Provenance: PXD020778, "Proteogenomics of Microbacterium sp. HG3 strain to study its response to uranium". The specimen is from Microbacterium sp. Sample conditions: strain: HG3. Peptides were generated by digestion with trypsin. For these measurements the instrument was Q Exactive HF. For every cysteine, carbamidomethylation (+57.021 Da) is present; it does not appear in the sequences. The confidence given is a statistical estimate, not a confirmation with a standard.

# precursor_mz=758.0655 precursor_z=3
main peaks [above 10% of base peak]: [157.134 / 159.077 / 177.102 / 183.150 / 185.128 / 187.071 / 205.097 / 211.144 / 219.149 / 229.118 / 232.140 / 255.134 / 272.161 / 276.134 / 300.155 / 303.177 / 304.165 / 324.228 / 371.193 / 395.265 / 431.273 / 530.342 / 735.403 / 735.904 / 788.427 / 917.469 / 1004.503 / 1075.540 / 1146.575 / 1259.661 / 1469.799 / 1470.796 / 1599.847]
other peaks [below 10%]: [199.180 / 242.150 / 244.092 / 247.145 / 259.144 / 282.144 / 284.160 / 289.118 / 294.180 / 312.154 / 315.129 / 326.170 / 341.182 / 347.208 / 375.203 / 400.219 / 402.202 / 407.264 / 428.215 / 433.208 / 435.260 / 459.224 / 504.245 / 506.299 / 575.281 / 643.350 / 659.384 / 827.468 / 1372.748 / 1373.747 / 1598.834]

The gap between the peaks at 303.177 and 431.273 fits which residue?
The spacing of 128.096 matches lysine (K), whose residue mass is 128.095.

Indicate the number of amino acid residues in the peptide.
Its length is 22 residues.

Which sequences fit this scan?
DALAGFVEPLIAASEEEVKAGR
Confidence in the match: 0.99

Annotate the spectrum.
157.13 int(AL-CO), 159.08 a2, 177.10 int(GF-CO), 183.15 int(PL-CO), 185.13 int(AL), 187.07 b2, 205.10 int(GF), 211.14 int(PL), 219.15 int(FV-CO), 229.12 int(VE), 232.14 y2, 242.15 int(LAG), 247.15 int(FV), 272.16 a3, 276.13 int(AGF), 282.14 b3-H2O, 300.16 b3, 303.18 y3, 304.17 int(GFV), 324.23 int(PLI), 326.17 int(VEP), 371.19 b4, 375.20 int(AGFV), 395.27 int(PLIA), 400.22 a5, 428.22 b5, 431.27 y4, 433.21 int(GFVE), 530.34 y5, 575.28 b6, 659.38 y6, 735.40 y14++, 735.90 y14++ M+1, 788.43 y7, 917.47 y8, 1004.50 y9, 1075.54 y10, 1146.58 y11, 1259.66 y12, 1372.75 y13, 1373.75 y13 M+1, 1469.80 y14, 1470.80 y14 M+1, 1598.83 y15, 1599.85 y15 M+1

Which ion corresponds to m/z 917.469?
m/z 917.469 is y8: the last 8 residues (EEEVKAGR), charge 1+.

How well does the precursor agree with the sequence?
Calculated m/z: 758.0655; error: 0.0 ppm.

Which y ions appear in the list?
y2, y3, y4, y5, y6, y7, y8, y9, y10, y11, y12, y13, y14 and y15.

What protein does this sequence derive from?
Fructose-bisphosphate aldolase (fba, A0A4Y4B516, Microbacterium maritypicum), residues 100 to 121 (shared; other genes: 1).